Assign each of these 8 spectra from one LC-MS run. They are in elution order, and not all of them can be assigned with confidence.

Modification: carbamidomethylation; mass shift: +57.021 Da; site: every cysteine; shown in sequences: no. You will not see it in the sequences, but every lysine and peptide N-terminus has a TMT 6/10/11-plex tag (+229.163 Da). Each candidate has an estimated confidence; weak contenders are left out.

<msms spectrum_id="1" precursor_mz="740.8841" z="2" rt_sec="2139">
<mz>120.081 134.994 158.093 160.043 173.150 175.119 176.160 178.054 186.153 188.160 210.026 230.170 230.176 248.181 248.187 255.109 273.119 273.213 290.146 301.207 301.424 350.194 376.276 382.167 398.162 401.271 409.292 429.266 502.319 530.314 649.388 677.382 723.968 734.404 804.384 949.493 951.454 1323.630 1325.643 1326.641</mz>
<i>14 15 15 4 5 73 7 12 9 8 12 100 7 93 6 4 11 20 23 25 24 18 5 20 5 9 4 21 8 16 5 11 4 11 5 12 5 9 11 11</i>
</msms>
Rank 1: AQTFGTNLEDR
Confidence: very strong
Other contenders: n/a
Precursor mass error: +1.1 ppm | Neutral mass: 1479.754 Da
Fragment annotation:
  120.08 imm F
  158.09 y1-NH3+
  175.12 y1+
  230.17 intact tag
  273.12 y2-NH3+
  273.21 a1+
  290.15 y2+
  301.21 b1+
  401.27 a2+
  429.27 b2+
  502.32 a3+
  530.31 b3+
  649.39 a4+
  677.38 b4+
  734.40 b5+
  804.38 y7+
  949.49 b7+
  951.45 y8+

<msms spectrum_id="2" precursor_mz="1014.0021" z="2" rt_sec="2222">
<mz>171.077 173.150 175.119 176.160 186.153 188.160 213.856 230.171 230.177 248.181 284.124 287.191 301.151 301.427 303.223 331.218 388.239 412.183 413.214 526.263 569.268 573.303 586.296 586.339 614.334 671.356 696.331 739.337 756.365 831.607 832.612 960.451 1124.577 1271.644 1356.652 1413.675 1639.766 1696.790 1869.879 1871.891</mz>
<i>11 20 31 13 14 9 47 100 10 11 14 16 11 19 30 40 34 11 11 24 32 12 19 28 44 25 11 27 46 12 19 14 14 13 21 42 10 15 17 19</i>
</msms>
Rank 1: TGPEGP(ox)P(ox)GLGFP(ox)GP(ox)P(ox)GQR
Confidence: moderate
Other contenders: n/a
Neutral mass: 2025.990 Da
Fragment annotation:
  171.08 GP(ox) internal
  175.12 y1+
  230.17 intact tag
  284.12 GPE internal
  303.22 a1+
  331.22 b1+
  388.24 b2+
  412.18 P(ox)P(ox)GQ internal
  569.27 y5-NH3+
  586.30 y5+
  586.34 a4+
  614.33 b4+
  671.36 b5+
  739.34 y7-NH3+
  756.37 y7+
  960.45 y9+
  1124.58 b10+
  1271.64 b11+
  1356.65 y13+
  1413.68 y14+
  1639.77 y16+
  1696.79 y17+

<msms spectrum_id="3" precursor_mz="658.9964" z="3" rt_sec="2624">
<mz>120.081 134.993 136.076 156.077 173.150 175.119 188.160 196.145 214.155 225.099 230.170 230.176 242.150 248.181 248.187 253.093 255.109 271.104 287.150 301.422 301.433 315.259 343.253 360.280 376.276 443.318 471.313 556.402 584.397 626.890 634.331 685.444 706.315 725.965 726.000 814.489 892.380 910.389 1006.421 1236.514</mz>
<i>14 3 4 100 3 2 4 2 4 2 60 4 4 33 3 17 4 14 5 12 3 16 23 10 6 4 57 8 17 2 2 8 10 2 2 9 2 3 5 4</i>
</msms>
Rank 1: LQITEN(deam)GEFRNTADH
Confidence: weak
Other contenders: LQITENGEFRN(deam)TADH - very weak
Neutral mass: 1973.967 Da
Fragment annotation (first sequence):
  120.08 imm F
  156.08 y1+
  214.16 QI-CO internal
  230.17 intact tag
  242.15 QI internal
  253.09 y2-H2O+
  271.10 y2+
  315.26 a1+
  343.25 b1+
  443.32 a2+
  471.31 b2+
  556.40 a3+
  584.40 b3+
  685.44 b4+
  814.49 b5+

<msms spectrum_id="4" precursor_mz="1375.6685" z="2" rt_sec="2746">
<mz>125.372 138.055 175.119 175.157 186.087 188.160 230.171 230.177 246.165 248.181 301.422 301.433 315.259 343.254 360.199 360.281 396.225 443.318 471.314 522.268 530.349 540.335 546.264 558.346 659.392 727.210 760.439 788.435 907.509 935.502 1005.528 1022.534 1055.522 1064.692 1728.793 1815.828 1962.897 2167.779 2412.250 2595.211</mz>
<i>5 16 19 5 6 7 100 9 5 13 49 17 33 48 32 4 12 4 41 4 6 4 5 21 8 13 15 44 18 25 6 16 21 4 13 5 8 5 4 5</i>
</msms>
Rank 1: LQSTEFSPSGSEAGSPGLQNGEGQR as its M+1 isotope
Confidence: moderate
Other contenders: LQSTEFSPSGSEAGSPGLQN(deam)GEGQR - very weak
The 1 Da shift has two readings: isotope or deamidation.
Neutral mass: 2749.322 Da (M+1 peak)
Fragment annotation (first sequence):
  175.12 y1+
  186.09 GQ internal
  230.17 intact tag
  315.26 a1+
  343.25 b1+
  360.20 y3+
  396.23 PGLQ internal
  443.32 a2+
  471.31 b2+
  530.35 a3+
  540.34 b3-H2O+
  546.26 y5+
  558.35 b3+
  659.39 b4+
  760.44 a5+
  788.44 b5+
  907.51 a6+
  935.50 b6+
  1022.53 b7+
  1055.52 y10+

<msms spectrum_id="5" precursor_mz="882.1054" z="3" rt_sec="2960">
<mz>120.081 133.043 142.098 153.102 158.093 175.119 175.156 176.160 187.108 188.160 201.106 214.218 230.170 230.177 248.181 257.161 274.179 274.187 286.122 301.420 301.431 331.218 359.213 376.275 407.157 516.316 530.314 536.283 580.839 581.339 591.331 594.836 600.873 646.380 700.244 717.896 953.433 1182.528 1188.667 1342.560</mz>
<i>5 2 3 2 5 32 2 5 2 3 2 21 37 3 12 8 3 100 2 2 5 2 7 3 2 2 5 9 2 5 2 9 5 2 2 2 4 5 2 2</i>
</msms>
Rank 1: ETNKQELCPMGTGSDFDVR as its M+2 isotope
Confidence: strong
Other contenders: n/a
Neutral mass: 2643.294 Da (M+2 peak)
Fragment annotation:
  120.08 imm F
  133.04 imm C(cam)
  158.09 y1-NH3+
  175.12 y1+
  230.17 intact tag
  257.16 y2-NH3+
  274.19 y2+
  286.12 PMG internal
  331.22 a1+
  359.21 b1+
  407.16 GSDF internal
  530.31 b5++
  536.28 y4+
  594.84 b6++
  953.43 y9+
  1188.67 b6+

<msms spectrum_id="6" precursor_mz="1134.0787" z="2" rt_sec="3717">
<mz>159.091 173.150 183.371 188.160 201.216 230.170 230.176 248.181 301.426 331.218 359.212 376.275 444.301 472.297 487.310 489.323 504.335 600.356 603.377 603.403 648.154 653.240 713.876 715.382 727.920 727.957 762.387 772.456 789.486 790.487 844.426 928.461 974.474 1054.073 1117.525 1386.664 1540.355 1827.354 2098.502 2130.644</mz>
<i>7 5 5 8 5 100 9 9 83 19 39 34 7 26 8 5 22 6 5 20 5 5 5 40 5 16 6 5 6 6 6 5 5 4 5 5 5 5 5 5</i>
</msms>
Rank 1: ELQDEESGSCLWVQK as its M+1 isotope
Confidence: very strong
Other contenders: n/a
Neutral mass: 2266.143 Da (M+1 peak)
Fragment annotation:
  159.09 imm W
  230.17 intact tag
  331.22 a1+
  359.21 b1+
  376.28 y1+
  444.30 a2+
  472.30 b2+
  487.31 y2-NH3+
  504.34 y2+
  600.36 b3+
  603.40 y3+
  715.38 b4+
  772.46 y4-NH3+
  789.49 y4+
  790.49 y4+ 13C
  844.43 b5+
  1117.53 b8+

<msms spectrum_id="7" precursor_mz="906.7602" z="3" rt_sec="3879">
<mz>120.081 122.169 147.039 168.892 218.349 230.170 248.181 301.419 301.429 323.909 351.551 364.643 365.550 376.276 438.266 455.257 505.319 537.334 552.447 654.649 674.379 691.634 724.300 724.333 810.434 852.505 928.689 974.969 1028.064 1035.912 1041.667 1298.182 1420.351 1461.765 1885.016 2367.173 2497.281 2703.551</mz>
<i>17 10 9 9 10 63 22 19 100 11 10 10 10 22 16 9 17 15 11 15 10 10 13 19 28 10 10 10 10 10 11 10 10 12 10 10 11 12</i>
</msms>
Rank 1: AHVTGDACDTCEDGFFSLEK as its M+1 isotope
Confidence: strong
Other contenders: n/a
Neutral mass: 2717.259 Da (M+1 peak)
Fragment annotation:
  120.08 imm F
  230.17 intact tag
  376.28 y1+
  438.27 b2+
  505.32 y2+
  537.33 b3+
  810.43 b6+
  852.51 y5+

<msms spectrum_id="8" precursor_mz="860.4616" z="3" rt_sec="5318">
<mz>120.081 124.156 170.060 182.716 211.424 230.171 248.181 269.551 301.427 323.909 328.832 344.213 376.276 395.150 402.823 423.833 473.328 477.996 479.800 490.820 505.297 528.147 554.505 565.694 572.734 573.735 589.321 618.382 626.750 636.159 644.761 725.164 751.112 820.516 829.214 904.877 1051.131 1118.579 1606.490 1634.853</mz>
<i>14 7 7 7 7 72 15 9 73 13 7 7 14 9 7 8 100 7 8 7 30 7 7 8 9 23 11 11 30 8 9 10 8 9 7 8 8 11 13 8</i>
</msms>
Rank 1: FQISNNGQVPCHFSFIPK as its M+1 isotope
Confidence: strong
Other contenders: n/a
Neutral mass: 2578.363 Da (M+1 peak)
Fragment annotation:
  120.08 imm F
  230.17 intact tag
  376.28 y1+
  395.15 PCH internal
  473.33 y2+
  505.30 b2+
  618.38 b3+
  820.52 y5+
  1118.58 b8+

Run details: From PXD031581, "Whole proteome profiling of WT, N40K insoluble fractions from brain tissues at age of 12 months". Biological source: Mus musculus. Recorded for this sample: run type: fraction series; material: hippocampus; time: 12 months of age; extract: RIPA-insoluble fraction (8 M urea, 2% SDS); tmt mix: wild type and N40K transgenic; fraction: 35. Proteins were subjected to digestion with trypsin. Spectra were recorded on Q Exactive HF using HCD fragmentation.